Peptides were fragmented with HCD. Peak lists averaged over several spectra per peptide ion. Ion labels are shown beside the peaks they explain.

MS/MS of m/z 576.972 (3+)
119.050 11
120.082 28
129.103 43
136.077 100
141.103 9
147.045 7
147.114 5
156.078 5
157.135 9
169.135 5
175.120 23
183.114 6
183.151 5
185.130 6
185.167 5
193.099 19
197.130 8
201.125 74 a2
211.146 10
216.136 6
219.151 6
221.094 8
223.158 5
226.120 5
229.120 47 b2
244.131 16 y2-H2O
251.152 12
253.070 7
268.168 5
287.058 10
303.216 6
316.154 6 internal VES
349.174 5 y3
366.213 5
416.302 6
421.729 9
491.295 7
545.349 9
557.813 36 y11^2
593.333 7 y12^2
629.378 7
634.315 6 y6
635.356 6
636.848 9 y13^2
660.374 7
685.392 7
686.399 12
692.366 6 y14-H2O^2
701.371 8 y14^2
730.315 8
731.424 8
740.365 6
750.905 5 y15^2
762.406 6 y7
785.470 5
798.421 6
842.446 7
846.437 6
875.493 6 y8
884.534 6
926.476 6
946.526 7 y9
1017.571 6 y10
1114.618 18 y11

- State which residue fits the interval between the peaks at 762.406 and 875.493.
  A gap of 113.087 fits leucine or isoleucine (L/I), residue mass 113.084.

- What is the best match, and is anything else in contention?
  DLVESAPAALKEGVSKD, near certain

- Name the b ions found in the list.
  b2.